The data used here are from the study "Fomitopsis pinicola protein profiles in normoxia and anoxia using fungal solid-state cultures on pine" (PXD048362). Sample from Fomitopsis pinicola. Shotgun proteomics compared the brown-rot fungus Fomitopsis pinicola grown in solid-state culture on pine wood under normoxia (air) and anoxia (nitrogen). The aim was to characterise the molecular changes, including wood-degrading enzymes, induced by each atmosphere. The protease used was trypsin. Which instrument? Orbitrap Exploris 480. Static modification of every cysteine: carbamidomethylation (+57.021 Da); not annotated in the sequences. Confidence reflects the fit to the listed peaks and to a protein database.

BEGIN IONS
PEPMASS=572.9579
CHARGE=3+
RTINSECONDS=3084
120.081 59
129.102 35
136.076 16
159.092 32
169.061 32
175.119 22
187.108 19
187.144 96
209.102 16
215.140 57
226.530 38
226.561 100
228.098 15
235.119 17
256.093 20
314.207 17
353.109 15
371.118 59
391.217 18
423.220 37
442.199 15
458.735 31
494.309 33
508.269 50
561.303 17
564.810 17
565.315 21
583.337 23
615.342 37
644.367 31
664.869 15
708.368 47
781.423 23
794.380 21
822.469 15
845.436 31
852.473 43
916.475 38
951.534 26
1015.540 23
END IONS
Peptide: EGSDVTIVAHSLM[Oxidation]VSR [99%]
Modifications: oxidation on M13
Chemical formula: C71H121N21O26S
Theoretical neutral mass: 1715.8512 Da
Matched intensity: 48%
Precursor neutral mass: 1715.852 Da
Fragment annotation:
m/z 371.118: b4-H2O
m/z 508.269: y9^2
m/z 708.368: y6
m/z 852.473: y8-CH4SO
m/z 916.475: y8
m/z 423.220: y7^2
m/z 615.342: y11^2
m/z 169.061: b2-H2O
m/z 458.735: y8^2
m/z 845.436: y7
m/z 951.534: y9-CH4SO
m/z 1015.540: y9
m/z 583.337: y11-CH4SO^2
m/z 175.119: y1
m/z 565.315: y10^2 isotope
m/z 256.093: b3-H2O
m/z 391.217: y7-CH4SO^2
m/z 314.207: int VTI
m/z 564.810: y10^2
m/z 664.869: y12^2